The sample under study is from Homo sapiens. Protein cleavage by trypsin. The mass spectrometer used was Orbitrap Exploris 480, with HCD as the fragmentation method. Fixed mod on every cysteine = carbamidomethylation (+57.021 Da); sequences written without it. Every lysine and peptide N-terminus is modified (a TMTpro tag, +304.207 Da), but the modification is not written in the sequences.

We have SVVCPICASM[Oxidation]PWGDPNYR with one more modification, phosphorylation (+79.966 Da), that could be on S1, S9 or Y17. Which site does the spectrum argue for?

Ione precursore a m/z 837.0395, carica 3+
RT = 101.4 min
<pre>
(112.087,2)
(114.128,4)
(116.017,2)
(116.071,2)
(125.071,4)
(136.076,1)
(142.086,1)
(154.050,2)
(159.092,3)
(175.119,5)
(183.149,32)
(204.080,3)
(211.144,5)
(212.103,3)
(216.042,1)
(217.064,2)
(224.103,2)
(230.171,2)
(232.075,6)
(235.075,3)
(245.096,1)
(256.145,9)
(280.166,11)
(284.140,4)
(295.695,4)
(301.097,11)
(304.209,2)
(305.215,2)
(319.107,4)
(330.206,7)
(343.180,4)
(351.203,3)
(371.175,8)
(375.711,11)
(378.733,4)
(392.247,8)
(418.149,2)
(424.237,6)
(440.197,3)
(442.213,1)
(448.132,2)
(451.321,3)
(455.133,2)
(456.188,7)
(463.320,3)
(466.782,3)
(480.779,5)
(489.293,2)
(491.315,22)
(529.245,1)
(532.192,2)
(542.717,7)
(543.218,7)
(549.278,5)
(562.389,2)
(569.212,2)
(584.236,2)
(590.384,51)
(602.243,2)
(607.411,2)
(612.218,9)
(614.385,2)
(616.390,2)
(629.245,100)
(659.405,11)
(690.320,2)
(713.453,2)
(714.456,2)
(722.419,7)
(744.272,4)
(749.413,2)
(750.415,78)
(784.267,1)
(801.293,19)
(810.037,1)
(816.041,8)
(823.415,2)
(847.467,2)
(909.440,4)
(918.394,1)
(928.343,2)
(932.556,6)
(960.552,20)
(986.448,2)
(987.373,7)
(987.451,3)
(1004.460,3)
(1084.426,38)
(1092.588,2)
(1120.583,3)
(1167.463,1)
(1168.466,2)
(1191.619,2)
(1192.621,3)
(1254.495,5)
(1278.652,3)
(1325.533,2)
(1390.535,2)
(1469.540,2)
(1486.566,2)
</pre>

Evidence: y4 at 629.245, y6 at 801.293 and y8 at 1084.426. Fits Y17. Does not fit S9. b3 at 590.384, y4 at 629.245 and b4 at 750.415 will fit Y17 but will not fit S1. The residue carrying it is Y17: SVVCPICASM[Oxidation]PWGDPNY[Phospho]R.

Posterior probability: 99%
Marked peaks:
629.245,y4
750.415,b4
590.384,b3
1084.426,y8
183.149,int. PI-CO
491.315,b2
960.552,b6
801.293,y6
301.097,int. CAS-H2O
612.218,y4-NH3
256.145,int. PW-CO
371.175,int. CPI
392.247,b1
543.218,y8^2+ isotope
542.717,y8^2+
456.188,int. PWGD
987.373,y7
722.419,a4
232.075,int. CA
932.556,a6
211.144,int. PI
175.119,y1
1254.495,y10-CH4SO
319.107,int. CAS
284.140,int. PW
744.272,y5
204.080,int. CA-CO
159.092,Imm-W
1120.583,b7
463.320,a2
212.103,int. PN
1278.652,b9
235.075,int. SM[Oxidation]
1192.621,b8 isotope
847.467,b5
562.389,a3
1325.533,y11-CH4SO
305.215,whole tag
112.087,Imm-R-NH3
455.133,int. PNY[Phospho]
1168.466,y9-CH4SO isotope
217.064,int. SM[Oxidation]-H2O
1191.619,b8
1092.588,a7
532.192,y3
418.149,y2
245.096,int. M[Oxidation]P
1167.463,y9-CH4SO
136.076,Imm-Y
529.245,int. PICAS
784.267,y6-NH3
442.213,int. PICA
216.042,Imm-Y(ph)